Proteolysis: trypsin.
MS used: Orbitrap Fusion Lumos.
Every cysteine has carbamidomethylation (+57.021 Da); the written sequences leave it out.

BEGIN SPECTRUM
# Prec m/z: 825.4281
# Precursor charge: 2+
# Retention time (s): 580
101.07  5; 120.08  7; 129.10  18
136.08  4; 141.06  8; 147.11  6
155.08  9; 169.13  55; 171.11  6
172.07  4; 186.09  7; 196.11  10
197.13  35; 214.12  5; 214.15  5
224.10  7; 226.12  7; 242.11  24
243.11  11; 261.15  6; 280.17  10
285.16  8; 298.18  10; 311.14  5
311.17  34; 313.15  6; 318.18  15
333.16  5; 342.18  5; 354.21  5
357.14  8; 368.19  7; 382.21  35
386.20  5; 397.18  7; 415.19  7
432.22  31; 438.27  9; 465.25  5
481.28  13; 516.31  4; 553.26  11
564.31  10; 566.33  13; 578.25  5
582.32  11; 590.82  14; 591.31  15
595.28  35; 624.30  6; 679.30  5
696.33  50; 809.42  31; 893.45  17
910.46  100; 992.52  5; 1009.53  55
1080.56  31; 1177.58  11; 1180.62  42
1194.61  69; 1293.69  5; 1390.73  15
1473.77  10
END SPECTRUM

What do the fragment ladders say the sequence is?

The precursor at m/z 825.4281, charge 2+, has a neutral mass of 1648.842 Da.

We read the y series from the C-terminus, starting from water plus a proton (19.018):
y1 147.11: +128.09 = K
y2 261.15: +114.04 = N
y3 318.18: +57.03 = G
y4 432.22: +114.04 = N
y5 595.28: +163.06 = Y
y6 696.33: +101.05 = T
y7 809.42: +113.09 = L/I
y8 910.46: +101.04 = T
y9 1009.53: +99.07 = V
y10 1080.56: +71.03 = A
y11 1194.61: +114.05 = N
y12 1293.69: +99.08 = V
y13 1390.73: +97.04 = P
Gap between the last y ion and the whole peptide (MH+): 259.12 = a gap that fits C(+57.02) + V, or K + M, or M + Q (order open)

Combined: <gap 259.12>PVNAVTLTYNGNK. These steps give only the mass of each gap. Leu and Ile weigh the same, so both are written L.

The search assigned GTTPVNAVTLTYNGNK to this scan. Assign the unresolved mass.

259.12 Da is GTT, whose residues add up to 259.117.
Whole peptide: calculated 1648.842 Da, measured 1648.842.

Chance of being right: 99%
Marked peaks: {"129.10": "y1-H2O", "136.08": "immonium Y", "141.06": "b2-H2O", "147.11": "y1", "169.13": "internal PV-CO", "171.11": "internal AV", "172.07": "internal NG", "186.09": "internal NA", "197.13": "internal PV", "214.12": "internal VN", "242.11": "b3-H2O", "261.15": "y2", "280.17": "internal TPV-H2O", "285.16": "internal VNA", "298.18": "internal TPV", "311.17": "internal PVN", "318.18": "y3", "382.21": "internal PVNA", "386.20": "internal NAVT", "415.19": "y4-NH3", "432.22": "y4", "481.28": "internal PVNAV", "553.26": "b6-NH3", "578.25": "y5-NH3", "595.28": "y5", "624.30": "b7-NH3", "679.30": "y6-NH3", "696.33": "y6", "809.42": "y7", "893.45": "y8-NH3", "910.46": "y8", "992.52": "y9-NH3", "1009.53": "y9", "1080.56": "y10", "1177.58": "y11-NH3", "1194.61": "y11", "1293.69": "y12", "1390.73": "y13", "1473.77": "y14-H2O"}